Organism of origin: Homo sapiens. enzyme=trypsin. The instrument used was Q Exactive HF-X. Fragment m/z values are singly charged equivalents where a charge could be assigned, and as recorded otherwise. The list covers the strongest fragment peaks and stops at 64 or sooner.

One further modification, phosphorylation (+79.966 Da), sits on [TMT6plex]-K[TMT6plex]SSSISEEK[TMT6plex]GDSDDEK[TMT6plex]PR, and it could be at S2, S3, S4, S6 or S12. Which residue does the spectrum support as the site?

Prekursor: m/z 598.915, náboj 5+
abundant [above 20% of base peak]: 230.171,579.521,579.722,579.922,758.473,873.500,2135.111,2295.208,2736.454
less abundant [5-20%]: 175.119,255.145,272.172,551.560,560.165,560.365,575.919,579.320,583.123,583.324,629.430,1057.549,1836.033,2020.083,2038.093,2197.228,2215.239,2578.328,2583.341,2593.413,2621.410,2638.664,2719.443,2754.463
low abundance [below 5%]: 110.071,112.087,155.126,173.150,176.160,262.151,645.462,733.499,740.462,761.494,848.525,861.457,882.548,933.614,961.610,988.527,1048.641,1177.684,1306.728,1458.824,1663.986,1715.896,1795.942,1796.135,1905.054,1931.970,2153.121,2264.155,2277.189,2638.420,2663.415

b6 at 1048.641, b7 at 1177.684 and b11 at 1836.033 will fit S12 but will not fit S6. A fit to b4 at 848.525, b7 at 1177.684 and b11 at 1836.033 is obtained with S12 and not with S4. Supporting ion data: b4 at 848.525, b7 at 1177.684 and b11 at 1836.033. Fit: S12, not S3. The site is S12, that is, [TMT6plex]-K[TMT6plex]SSSISEEK[TMT6plex]GDS[Phospho]DDEK[TMT6plex]PR.

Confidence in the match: confident, 99%
Fragment annotation:
112.087	R-NH3 immonium
175.119	y1
230.171	tag ion
255.145	y2-NH3
272.172	y2
579.320	parent-H3PO4⁵⁺
629.430	y3
733.499	a3
740.462	y4-H2O
758.473	y4
761.494	b3
848.525	b4
873.500	y5
933.614	a5
961.610	b5
988.527	y6
1048.641	b6
1057.549	y7-H3PO4
1177.684	b7
1306.728	b8
1663.986	b9
1715.896	y11-H3PO4
1836.033	b11
1905.054	b12-H3PO4
1931.970	y13-H3PO4
2020.083	b13-H3PO4
2135.111	b14-H3PO4
2264.155	b15-H3PO4
2621.410	b16-H3PO4